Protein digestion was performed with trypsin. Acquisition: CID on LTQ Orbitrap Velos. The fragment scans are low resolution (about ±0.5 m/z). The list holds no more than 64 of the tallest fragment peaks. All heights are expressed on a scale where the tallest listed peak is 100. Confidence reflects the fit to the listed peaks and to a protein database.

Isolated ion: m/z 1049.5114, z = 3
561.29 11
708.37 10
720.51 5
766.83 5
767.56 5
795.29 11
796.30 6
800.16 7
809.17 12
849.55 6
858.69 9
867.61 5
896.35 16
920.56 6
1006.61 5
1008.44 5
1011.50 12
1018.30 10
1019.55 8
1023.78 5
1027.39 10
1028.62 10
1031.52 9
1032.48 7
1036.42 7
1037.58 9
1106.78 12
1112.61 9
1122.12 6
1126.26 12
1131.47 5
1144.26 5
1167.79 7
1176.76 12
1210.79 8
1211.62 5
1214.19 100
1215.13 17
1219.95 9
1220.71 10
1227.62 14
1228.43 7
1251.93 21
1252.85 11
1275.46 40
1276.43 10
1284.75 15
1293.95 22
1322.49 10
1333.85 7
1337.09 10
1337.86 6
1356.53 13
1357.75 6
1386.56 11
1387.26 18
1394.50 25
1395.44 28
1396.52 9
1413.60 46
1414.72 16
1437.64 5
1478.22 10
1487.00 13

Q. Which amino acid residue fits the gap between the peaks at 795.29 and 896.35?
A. The gap is 101.06, which matches threonine (T), residue mass 101.05.

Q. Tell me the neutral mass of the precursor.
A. It is 3145.512 Da, since (m/z − 1.00728) × 3 gives that value.

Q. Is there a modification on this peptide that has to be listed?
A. No modification to report.

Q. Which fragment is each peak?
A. 561.29 -> y5, 708.37 -> y6 +F, 795.29 -> y7 +S, 896.35 -> y8 +T, 1011.50 -> y9 +D, 1112.61 -> y10 +T, 1227.62 -> y11 +D, 1356.53 -> y12 +E, 1413.60 -> y13 +G, 1214.19 -> y23^2, 720.51 -> b7, 920.56 -> b9 +TV, 1333.85 -> b13, 767.56 -> b15^2 +AE, 867.61 -> b17^2 +TV, 1018.30 -> b20^2 +GED, 1126.26 -> b22^2 +TD, 1176.76 -> b23^2 +T, 1219.95 -> b24^2 +S, 1293.95 -> b25^2 +F, 1322.49 -> b26^2 +G, 1487.00 -> b29^2 +ETV, 1284.75 -> b25-18^2, 796.30 -> y7+i, 1228.43 -> y11+i, 1414.72 -> y13+i

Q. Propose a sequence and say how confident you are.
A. IAHGELVTVVENAAETVGEDTDTSFGETVR
Chance of being right: 99%

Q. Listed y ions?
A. y5, y6, y7, y8, y9, y10, y11, y12, y13 and y23.